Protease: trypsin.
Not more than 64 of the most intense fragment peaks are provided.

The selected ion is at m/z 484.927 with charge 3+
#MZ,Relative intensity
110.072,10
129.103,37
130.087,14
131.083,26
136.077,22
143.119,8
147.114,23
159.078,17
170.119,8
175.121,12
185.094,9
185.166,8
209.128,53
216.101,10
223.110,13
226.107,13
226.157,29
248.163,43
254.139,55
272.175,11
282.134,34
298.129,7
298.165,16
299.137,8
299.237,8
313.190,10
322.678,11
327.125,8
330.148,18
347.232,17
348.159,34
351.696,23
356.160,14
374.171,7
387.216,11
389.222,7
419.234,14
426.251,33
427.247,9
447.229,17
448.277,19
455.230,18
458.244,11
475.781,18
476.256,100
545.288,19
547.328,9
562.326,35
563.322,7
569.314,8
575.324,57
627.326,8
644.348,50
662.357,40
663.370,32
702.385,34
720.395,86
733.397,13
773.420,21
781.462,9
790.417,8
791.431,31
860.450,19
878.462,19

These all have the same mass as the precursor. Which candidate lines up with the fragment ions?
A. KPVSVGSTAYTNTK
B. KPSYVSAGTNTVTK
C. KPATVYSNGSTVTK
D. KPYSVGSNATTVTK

Candidate B: KPSYVSAGTNTVTK.

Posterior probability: 0.99
Fragment assignments: 147.114 -> y1; 248.163 -> y2; 347.232 -> y3; 448.277 -> y4; 562.326 -> y5; 663.370 -> y6; 720.395 -> y7; 791.431 -> y8; 878.462 -> y9; 226.157 -> b2; 313.190 -> b3; 476.256 -> b4; 575.324 -> b5; 662.357 -> b6; 733.397 -> b7; 790.417 -> b8; 129.103 -> y1-H2O; 130.087 -> y1-NH3; 702.385 -> y7-H2O; 351.696 -> y7-H2O²⁺; 773.420 -> y8-H2O; 387.216 -> y8-H2O²⁺; 860.450 -> y9-H2O; 209.128 -> b2-NH3; 458.244 -> b4-H2O; 644.348 -> b6-H2O; 322.678 -> b6-H2O²⁺; 547.328 -> a5; 131.083 -> internal SA-CO; 159.078 -> internal SA; 185.094 -> internal PS; 216.101 -> internal TN; 330.148 -> internal PSY-H2O; 348.159 -> internal PSY; 374.171 -> internal GTNT; 447.229 -> internal PSYV; 136.077 -> imm Y